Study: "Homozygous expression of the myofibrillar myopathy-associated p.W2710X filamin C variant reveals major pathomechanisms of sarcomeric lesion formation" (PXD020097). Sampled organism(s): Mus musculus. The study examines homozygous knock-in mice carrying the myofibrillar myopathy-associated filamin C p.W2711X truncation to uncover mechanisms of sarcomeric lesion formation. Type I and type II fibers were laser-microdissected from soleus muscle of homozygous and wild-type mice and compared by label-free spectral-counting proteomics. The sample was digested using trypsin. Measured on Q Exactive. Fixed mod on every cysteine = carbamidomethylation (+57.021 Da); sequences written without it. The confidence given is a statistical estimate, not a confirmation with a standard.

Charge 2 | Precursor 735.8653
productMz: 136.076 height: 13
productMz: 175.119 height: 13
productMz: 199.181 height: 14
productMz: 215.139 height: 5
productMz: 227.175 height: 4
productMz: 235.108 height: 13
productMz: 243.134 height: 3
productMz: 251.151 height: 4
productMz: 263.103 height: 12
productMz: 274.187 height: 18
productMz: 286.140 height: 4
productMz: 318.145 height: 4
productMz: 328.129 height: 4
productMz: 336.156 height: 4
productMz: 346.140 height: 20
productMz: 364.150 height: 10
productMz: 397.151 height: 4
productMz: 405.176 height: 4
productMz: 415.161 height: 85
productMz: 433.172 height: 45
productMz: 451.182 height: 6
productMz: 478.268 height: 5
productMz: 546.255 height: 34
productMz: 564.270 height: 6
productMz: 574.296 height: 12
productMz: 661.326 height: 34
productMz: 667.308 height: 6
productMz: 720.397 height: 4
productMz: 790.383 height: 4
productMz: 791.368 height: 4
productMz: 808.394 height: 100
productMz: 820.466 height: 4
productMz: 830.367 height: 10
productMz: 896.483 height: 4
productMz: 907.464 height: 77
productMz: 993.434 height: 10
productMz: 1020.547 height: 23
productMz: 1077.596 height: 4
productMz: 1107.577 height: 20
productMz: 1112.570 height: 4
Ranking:
1. (+27.99)-SFTSLVFSNGVER (confidence 75%)
2. SFT(+27.99)SLVFSNGVER (confidence 5%)
Protein: Titin (Ttn, A2ASS6)
Residues: 32870-32882
Measured neutral mass: 1469.716 Da
Ion assignments (top candidate):
ion	m/z
y1	175.119
a2	235.108
b2	263.103
GVE internal	286.140
a3	336.156
b3-H2O	346.140
b3	364.150
b4-H2O	433.172
b4	451.182
b5-H2O	546.255
b5	564.270
y5	574.296
y6	661.326
y7-H2O	790.383
y7-NH3	791.368
y7	808.394
y8	907.464
y9	1020.547
y10	1107.577